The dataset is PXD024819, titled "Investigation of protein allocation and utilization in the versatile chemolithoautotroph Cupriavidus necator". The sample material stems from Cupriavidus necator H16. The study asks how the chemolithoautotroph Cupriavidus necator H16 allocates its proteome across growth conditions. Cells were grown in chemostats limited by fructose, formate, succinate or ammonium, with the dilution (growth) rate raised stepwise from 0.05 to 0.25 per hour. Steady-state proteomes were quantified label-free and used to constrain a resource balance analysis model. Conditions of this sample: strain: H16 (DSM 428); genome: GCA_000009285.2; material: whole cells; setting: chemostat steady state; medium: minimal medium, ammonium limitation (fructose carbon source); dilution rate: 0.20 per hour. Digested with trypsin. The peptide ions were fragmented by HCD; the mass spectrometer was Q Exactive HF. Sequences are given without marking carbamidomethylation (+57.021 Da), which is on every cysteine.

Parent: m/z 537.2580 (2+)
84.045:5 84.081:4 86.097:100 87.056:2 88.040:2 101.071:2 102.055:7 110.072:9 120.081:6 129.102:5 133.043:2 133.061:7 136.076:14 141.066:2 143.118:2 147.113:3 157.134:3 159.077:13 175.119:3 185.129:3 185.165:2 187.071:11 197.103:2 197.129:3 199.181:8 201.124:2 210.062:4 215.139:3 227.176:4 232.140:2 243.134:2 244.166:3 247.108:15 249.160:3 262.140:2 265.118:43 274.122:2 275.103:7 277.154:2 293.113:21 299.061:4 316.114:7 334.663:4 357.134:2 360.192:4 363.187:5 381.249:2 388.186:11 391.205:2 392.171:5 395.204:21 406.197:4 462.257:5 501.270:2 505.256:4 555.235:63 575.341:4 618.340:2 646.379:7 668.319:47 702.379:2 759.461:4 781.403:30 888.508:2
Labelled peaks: 84.045: Imm-E-H2O, 86.097: Imm-L/I, 102.055: a(1)+, 133.043: Imm-C(cam), 136.076: Imm-Y, 199.181: LL-CO internal, 227.176: LL internal, 249.160: YL-CO internal, 265.118: a(2)+, 274.122: LC internal, 275.103: b(2)-H2O+, 277.154: YL internal, 293.113: b(2)+, 334.663: y(5)++, 388.186: b(3)-H2O+, 391.205: y(6)++, 395.204: y(3)+, 406.197: b(3)+, 501.270: b(4)-H2O+, 555.235: y(4)+, 668.319: y(5)+, 781.403: y(6)+
Putative peptide: EYLLCGRY (probable, 95%)
Chemical formula: C48H72N12O14S; Precursor mass error: +0.3 ppm; Backbone bonds with an ion: 4 of 7; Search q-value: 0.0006; Protein: Ornithine carbamoyltransferase (argF, Q0K783); Location: 300-307; Protein's organism: Cupriavidus necator; Order not fixed by the main ion series: E1-Y2, G6-Y8